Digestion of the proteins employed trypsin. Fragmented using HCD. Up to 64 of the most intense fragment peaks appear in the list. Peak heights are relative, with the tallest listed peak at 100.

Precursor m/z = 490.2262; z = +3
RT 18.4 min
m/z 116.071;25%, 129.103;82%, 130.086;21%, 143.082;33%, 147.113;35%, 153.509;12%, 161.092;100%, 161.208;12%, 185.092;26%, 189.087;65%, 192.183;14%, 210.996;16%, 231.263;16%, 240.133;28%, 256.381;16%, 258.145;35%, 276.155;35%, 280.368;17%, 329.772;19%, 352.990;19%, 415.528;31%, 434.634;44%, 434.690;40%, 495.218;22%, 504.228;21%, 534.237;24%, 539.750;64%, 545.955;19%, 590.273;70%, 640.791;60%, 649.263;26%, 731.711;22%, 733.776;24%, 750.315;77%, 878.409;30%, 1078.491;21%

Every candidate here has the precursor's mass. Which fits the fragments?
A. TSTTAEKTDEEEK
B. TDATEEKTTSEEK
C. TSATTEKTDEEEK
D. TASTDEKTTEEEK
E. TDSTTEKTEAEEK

A
Matched b and y fragment ions: 12 for A, 2 for B, 9 for C, 3 for D and 2 for E.

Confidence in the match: 99%
Ion assignments: y1-18 129.103, y1-17 130.086, y1 147.113, a2 161.092, b2 189.087, y2-18 258.145, y2 276.155, y8-18^2 495.218, y8^2 504.228, y4 534.237, y9^2 539.750, y10^2 590.273, y11^2 640.791, y5 649.263, y6 750.315, y7 878.409, y9 1078.491